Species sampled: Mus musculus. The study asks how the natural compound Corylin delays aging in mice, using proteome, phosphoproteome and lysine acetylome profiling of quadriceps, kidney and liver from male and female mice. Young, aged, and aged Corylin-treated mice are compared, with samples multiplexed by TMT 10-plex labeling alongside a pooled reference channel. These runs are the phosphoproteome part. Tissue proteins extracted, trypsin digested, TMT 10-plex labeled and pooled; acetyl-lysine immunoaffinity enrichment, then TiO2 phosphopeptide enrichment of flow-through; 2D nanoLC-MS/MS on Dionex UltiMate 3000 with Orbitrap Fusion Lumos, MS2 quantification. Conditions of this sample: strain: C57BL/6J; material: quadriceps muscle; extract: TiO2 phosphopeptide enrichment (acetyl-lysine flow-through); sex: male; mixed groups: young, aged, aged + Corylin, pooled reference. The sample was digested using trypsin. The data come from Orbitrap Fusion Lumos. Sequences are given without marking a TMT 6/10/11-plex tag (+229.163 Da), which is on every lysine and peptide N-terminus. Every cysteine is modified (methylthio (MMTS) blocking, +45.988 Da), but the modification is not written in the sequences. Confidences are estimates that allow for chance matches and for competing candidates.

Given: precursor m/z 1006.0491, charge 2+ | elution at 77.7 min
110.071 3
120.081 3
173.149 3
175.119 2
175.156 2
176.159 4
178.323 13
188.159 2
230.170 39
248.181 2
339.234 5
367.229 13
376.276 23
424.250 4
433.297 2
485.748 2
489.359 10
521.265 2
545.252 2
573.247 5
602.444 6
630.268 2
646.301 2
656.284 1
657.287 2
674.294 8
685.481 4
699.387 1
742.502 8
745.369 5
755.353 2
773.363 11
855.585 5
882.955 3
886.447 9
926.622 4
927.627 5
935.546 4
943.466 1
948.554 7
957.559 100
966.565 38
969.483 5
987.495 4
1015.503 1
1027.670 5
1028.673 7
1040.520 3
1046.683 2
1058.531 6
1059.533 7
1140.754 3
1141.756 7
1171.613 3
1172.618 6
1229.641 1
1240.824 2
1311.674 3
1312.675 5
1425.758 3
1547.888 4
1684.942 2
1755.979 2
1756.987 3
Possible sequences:
1. HGCTVLTALGT(+79.97)ILK	very high, 99%
Modified residues: phosphorylation on T11; Formula: C80[13C]8H154N19[15N]2O25PS2; Monoisotopic mass: 2010.0813 Da; Share of listed intensity explained: 47%; Backbone bonds with an ion: 12 of 13; Neutral mass: 2010.084 Da
Labelled peaks:
m/z 376.276: y1
m/z 489.359: y2
m/z 602.444: y3
m/z 367.229: b1
m/z 424.250: b2
m/z 573.247: b3
m/z 674.294: b4
m/z 773.363: b5
m/z 886.447: b6
m/z 987.495: b7
m/z 1058.531: b8
m/z 1171.613: b9
m/z 685.481: y4-H3PO4
m/z 742.502: y5-H3PO4
m/z 855.585: y6-H3PO4
m/z 935.546: y6-H2O
m/z 926.622: y7-H3PO4
m/z 1027.670: y8-H3PO4
m/z 1140.754: y9-H3PO4
m/z 656.284: b4-H2O
m/z 755.353: b5-H2O
m/z 969.483: b7-H2O
m/z 1040.520: b8-H2O
m/z 1311.674: b11-H3PO4
m/z 339.234: a1
m/z 545.252: a3
m/z 646.301: a4
m/z 745.369: a5
m/z 110.071: imm(H)
m/z 230.170: intact tag
m/z 1059.533: b8 isotope